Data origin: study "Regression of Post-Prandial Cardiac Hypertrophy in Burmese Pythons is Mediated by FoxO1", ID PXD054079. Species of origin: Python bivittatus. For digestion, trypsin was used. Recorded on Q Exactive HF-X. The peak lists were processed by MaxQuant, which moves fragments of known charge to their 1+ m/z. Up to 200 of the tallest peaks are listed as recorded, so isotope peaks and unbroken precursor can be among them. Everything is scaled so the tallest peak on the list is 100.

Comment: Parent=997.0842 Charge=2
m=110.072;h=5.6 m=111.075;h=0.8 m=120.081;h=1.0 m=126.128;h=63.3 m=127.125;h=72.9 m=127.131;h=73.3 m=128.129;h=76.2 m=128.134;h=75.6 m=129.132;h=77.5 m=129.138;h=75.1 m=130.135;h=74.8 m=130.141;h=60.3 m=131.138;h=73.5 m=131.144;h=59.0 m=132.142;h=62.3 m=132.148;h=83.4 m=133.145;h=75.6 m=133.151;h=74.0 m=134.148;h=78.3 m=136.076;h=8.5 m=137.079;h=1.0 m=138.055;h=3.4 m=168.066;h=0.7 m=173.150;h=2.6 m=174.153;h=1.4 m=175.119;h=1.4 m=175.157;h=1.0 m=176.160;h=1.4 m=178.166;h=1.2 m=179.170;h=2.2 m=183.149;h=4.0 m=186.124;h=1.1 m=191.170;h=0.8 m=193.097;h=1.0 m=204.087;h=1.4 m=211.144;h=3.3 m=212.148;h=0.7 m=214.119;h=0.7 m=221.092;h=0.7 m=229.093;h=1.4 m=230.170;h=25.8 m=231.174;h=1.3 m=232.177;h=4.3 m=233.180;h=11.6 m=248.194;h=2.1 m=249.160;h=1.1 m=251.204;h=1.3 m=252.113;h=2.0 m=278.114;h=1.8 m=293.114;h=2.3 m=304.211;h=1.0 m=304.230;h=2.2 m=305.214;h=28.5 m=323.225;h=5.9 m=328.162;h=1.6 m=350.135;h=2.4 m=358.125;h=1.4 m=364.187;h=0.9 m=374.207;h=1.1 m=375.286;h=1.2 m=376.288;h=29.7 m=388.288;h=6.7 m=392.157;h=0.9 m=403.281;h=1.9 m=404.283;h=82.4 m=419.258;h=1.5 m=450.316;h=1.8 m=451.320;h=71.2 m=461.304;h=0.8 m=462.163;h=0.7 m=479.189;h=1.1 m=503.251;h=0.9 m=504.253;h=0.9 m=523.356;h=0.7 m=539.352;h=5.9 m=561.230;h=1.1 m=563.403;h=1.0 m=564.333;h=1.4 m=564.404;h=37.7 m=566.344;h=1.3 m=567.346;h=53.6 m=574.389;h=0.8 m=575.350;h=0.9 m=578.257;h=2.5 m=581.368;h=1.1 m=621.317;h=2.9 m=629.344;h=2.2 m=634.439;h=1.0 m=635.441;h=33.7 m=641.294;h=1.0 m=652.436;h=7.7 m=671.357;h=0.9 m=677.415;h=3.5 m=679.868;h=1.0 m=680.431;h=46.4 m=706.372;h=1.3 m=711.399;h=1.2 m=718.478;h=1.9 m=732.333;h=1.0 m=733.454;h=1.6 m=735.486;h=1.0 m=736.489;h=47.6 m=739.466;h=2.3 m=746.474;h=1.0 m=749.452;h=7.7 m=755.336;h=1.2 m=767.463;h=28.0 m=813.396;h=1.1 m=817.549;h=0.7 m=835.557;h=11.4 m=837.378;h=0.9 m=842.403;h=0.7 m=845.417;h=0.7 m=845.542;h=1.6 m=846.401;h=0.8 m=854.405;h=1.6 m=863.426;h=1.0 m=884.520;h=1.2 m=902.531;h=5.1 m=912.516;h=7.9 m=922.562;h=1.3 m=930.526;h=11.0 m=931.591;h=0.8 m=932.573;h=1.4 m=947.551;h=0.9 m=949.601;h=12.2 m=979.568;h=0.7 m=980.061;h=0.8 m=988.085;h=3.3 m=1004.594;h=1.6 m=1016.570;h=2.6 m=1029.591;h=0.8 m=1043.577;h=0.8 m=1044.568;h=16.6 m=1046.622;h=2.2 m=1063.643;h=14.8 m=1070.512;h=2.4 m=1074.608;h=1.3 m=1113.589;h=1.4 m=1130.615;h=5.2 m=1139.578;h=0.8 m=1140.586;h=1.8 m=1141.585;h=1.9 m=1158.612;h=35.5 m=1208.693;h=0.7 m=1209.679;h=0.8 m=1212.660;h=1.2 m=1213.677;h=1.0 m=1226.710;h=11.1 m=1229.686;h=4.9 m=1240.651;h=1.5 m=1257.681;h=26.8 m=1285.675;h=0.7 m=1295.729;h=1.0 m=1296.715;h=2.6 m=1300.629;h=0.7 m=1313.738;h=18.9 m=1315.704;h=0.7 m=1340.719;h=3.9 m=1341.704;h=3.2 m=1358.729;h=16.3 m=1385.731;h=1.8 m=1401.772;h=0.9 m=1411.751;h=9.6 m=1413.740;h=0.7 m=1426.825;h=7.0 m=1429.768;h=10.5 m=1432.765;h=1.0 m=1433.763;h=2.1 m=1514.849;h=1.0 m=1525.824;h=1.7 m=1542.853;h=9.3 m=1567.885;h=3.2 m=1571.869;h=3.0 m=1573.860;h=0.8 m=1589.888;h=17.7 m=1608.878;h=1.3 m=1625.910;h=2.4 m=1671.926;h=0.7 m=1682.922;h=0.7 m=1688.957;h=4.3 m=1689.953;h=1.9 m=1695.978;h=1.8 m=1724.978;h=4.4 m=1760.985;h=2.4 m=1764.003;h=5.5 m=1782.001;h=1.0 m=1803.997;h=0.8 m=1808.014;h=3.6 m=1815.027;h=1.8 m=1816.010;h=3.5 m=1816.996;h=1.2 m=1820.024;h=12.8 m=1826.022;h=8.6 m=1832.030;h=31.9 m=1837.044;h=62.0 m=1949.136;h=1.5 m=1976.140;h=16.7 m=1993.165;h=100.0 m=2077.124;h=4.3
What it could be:
- (+304.21)-VYLSYNNVTALK(+304.21) [0.99]
Mods: a TMTpro tag on the N-terminus and a TMTpro tag on K12 | Precursor mass error: -0.1 ppm | Share of listed intensity explained: 85% | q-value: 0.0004 | Protein match: Acyl-coenzyme A thioesterase 11 (ACOT11, A0A9F2QW53) | Residues: 349-360 | Taxon: Python bivittatus | Order taken from the database: none
Interpreted peaks: tag reporter at 126.13; tag reporter at 127.13; tag reporter at 127.13; tag reporter at 128.13; tag reporter at 128.13; tag reporter at 129.13; tag reporter at 129.14; tag reporter at 130.14; tag reporter at 130.14; tag reporter at 131.14; tag reporter at 131.14; tag reporter at 132.14; tag reporter at 132.15; tag reporter at 133.15; tag reporter at 133.15; tag reporter at 134.15; immonium Y at 136.08; immonium Y isotope at 137.08; int(NV-CO) at 186.12; int(NV) at 214.12; int(NN) at 229.09; int(YN) at 278.11; tag ion at 305.21; int(NNV) at 328.16; int(YLS) at 364.19; a1 at 376.29; int(YNN) at 392.16; b1 at 404.28; y1 at 451.32; int(SYNN) at 479.19; a2 at 539.35; y2 at 564.40; b2 at 567.35; y3 at 635.44; a3 at 652.44; b3 at 680.43; y4-H2O at 718.48; y4 at 736.49; a4 at 739.47; b4-H2O at 749.45; b4 at 767.46; y5-H2O at 817.55; y5 at 835.56; a5 at 902.53; b5-H2O at 912.52; b5 at 930.53; y6-H2O at 931.59; y6-NH3 at 932.57; y6 at 949.60; precursor-H2O 2+ at 988.09; a6 at 1016.57; b6 at 1044.57; y7-NH3 at 1046.62; y7 at 1063.64; a7 at 1130.62; b7-NH3 at 1141.59; b7 at 1158.61; y8-H2O at 1208.69; y8-NH3 at 1209.68; y8 at 1226.71; a8 at 1229.69; b8-NH3 at 1240.65; b8 at 1257.68; y9-H2O at 1295.73; y9-NH3 at 1296.72; y9 at 1313.74; b9-H2O at 1340.72; b9-NH3 at 1341.70; b9 at 1358.73; a10 at 1401.77; b10-H2O at 1411.75; y10 at 1426.83; b10 at 1429.77; a11 at 1514.85; b11-NH3 at 1525.82; b11 at 1542.85; y11-H2O at 1571.87; y11 at 1589.89; precursor at 1993.17